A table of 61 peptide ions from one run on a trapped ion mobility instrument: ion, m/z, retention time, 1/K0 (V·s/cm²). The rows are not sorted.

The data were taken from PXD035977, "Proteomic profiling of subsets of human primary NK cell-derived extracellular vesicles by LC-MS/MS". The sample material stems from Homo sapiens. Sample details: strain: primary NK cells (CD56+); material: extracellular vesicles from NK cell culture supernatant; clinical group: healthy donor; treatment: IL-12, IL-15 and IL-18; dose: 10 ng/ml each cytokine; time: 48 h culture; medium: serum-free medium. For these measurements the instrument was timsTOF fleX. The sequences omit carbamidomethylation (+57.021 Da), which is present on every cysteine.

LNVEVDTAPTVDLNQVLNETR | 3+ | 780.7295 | 45.7 min | 0.907
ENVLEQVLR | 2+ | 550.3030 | 33.2 min | 0.863
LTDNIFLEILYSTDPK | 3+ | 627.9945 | 59.9 min | 0.912
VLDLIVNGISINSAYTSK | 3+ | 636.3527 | 45.9 min | 0.910
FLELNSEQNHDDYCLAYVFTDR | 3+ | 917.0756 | 44.0 min | 0.993
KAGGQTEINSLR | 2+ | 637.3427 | 8.9 min | 0.932
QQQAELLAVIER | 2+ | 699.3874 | 33.7 min | 0.966
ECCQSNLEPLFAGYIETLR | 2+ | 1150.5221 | 57.7 min | 1.260
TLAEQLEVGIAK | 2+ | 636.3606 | 29.6 min | 0.942
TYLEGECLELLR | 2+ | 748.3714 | 36.1 min | 1.018
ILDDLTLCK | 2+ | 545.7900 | 28.4 min | 0.863
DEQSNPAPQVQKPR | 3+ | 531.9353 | 9.1 min | 0.852
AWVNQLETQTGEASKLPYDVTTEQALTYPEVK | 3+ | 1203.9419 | 44.1 min | 1.175
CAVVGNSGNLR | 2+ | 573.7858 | 10.5 min | 0.879
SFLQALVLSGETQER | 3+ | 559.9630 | 43.0 min | 0.872
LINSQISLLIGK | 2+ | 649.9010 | 37.9 min | 0.951
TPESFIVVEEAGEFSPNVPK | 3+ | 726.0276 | 53.5 min | 0.967
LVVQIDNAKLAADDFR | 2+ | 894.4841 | 31.3 min | 1.156
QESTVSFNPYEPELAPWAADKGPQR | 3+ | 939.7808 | 37.7 min | 1.146
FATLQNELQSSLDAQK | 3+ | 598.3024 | 32.6 min | 0.857
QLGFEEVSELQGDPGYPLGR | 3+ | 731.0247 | 42.1 min | 0.966
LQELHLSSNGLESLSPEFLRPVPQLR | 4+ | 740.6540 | 45.3 min | 0.937
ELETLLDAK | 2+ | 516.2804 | 26.2 min | 0.858
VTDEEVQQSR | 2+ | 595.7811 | 8.0 min | 0.861
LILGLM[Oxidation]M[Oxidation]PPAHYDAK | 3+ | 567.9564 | 26.5 min | 0.861
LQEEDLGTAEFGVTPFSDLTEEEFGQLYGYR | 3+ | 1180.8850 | 59.3 min | 1.134
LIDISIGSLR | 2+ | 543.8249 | 36.8 min | 0.865
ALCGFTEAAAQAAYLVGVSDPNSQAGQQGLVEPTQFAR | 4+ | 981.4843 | 55.1 min | 1.186
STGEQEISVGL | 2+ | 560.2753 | 29.8 min | 0.860
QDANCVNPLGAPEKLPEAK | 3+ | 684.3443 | 23.5 min | 0.885
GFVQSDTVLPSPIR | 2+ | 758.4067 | 33.2 min | 1.012
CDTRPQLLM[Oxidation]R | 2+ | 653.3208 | 11.4 min | 0.944
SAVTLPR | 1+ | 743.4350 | 17.0 min | 1.030
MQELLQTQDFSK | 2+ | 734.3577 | 26.3 min | 0.983
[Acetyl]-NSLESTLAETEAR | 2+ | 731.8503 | 28.6 min | 0.986
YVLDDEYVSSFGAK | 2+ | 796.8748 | 32.9 min | 1.059
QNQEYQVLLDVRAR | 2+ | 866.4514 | 33.9 min | 1.102
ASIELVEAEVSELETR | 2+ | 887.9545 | 45.6 min | 1.116
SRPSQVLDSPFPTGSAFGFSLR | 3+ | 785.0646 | 44.3 min | 0.916
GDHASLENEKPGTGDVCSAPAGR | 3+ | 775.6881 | 11.2 min | 0.908
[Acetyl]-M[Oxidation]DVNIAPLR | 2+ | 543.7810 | 30.2 min | 0.888
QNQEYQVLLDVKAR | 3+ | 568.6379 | 25.5 min | 0.858
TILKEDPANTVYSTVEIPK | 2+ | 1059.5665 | 31.4 min | 1.227
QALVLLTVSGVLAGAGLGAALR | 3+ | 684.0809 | 61.7 min | 1.023
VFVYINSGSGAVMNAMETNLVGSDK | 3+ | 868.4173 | 47.8 min | 1.046
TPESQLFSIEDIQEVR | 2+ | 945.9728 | 41.9 min | 1.124
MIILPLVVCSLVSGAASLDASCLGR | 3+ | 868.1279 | 65.3 min | 1.133
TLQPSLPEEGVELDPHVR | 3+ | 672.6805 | 30.6 min | 0.949
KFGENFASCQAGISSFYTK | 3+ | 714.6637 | 29.0 min | 0.890
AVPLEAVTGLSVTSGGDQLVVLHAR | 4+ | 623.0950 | 44.8 min | 0.917
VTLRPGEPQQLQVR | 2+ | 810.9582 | 18.8 min | 1.070
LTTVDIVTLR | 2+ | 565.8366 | 32.0 min | 0.891
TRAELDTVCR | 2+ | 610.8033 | 9.2 min | 0.907
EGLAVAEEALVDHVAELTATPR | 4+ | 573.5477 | 51.3 min | 0.865
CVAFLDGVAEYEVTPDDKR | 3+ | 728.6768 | 34.8 min | 0.974
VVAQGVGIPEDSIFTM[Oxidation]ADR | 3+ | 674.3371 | 37.5 min | 0.937
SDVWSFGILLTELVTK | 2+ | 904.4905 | 65.3 min | 1.131
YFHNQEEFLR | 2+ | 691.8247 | 17.6 min | 0.975
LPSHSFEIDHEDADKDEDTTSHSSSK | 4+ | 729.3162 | 11.3 min | 0.937
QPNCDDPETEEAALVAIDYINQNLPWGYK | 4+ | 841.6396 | 61.0 min | 0.998
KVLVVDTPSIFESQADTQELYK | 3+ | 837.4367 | 37.9 min | 1.003